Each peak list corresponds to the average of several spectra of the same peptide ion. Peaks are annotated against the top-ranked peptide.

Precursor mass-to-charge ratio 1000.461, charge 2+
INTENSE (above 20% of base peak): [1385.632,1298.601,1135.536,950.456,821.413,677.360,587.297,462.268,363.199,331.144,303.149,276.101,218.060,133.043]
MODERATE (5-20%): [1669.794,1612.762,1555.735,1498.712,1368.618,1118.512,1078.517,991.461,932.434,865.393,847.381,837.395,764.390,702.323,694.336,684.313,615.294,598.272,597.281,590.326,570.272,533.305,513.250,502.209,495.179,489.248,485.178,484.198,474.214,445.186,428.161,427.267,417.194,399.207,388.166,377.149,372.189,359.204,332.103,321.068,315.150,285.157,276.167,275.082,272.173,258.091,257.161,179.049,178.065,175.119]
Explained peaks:
y_1	175.119
y_2	276.167
y_3	363.199
y_4	462.268
y_5	533.305
y_6	590.326
y_7	677.360
y_8	764.390
y_9	821.413
y_10	950.456
y_11	1078.517
y_12	1135.536
y_13	1298.601
y_14	1385.632
y_15	1498.712
y_16	1555.735
y_17	1612.762
y_18	1669.794
b_2	218.060
b_3	331.144
b_4	388.166
b_5	445.186
b_6	502.209
b_7	615.294
b_8	702.323
b_9	865.393
y_12-NH3	1118.512
b_6-H2O	484.198
b_7-H2O	597.281
b_8-H2O	684.313
b_9-H2O	847.381
a_1	133.043
a_3	303.149
a_5	417.194
a_6	474.214
a_7	587.297
a_9	837.395
precursor-H2O^2	991.461
int. GIGG	285.157
Proposed peptide: C[+57.0215]GIGGGISYGQEGSSGAVSTR - 0.99
Elemental formula: C80H130N26O32S
Backbone bonds with an ion: 19 of 20
Taxon: Homo sapiens

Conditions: Material from Homo sapiens was analysed. Fragmentation was done with HCD.